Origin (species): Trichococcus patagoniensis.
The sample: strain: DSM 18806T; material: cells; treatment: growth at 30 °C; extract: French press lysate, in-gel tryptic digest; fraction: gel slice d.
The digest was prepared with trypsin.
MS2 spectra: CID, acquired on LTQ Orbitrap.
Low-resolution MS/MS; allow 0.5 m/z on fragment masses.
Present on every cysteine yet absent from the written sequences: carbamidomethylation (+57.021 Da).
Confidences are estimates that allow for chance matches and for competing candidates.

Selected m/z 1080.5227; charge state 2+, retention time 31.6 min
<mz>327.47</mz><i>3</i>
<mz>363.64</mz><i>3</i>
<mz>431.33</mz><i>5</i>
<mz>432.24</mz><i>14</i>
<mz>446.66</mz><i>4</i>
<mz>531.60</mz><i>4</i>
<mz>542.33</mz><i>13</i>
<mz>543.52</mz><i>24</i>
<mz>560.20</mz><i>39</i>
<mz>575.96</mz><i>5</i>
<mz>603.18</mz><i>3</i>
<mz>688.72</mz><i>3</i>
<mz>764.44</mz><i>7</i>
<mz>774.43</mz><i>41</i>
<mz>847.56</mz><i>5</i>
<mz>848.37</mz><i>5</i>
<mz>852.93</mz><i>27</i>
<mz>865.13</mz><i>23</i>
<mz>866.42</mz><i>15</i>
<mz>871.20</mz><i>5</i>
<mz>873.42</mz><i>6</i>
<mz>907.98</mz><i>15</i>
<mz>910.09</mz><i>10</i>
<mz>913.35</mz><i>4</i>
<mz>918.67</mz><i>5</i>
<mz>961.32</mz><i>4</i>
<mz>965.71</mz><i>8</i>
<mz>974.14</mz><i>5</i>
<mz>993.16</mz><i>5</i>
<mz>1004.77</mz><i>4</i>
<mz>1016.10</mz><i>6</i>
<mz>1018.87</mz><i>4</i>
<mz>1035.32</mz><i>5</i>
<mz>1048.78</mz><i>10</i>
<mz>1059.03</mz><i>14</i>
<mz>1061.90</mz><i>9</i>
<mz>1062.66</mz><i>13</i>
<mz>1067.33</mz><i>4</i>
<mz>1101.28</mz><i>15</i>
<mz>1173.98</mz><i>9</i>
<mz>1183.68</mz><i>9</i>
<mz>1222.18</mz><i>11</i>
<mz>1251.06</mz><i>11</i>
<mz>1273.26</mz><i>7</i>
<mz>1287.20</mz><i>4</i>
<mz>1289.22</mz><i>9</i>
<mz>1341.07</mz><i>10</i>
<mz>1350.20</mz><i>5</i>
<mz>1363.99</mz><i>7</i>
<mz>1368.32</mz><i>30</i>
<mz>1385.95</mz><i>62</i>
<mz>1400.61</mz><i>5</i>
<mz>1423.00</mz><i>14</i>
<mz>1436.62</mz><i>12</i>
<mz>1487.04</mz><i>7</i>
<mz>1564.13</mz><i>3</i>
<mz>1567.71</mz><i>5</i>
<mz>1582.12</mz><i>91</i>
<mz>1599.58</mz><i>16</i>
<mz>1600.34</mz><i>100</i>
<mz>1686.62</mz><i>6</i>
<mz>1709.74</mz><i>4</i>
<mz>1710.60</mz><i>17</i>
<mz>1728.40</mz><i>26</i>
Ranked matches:
* MDVQSYM(ox)STDLVTIQPSTK [almost certain]
Elemental formula: C91H150N22O34S2
Calculated monoisotopic mass: 2159.0126 Da
Mass error: +8.4 ppm
Cleavages seen: 10 of 18
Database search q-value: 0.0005
Species: Trichococcus patagoniensis
Labelled peaks:
432.24 → y4
560.20 → y5
774.43 → y7
852.93 → b7-H2O
871.20 → b7
873.42 → y8
907.98 → y16^2
1059.03 → b9
1101.28 → y10
1287.20 → b11
1289.22 → y12
1368.32 → b12-H2O
1436.62 → y13
1599.58 → y14
1600.34 → b14
1686.62 → y15
1710.60 → b15-H2O
1728.40 → b15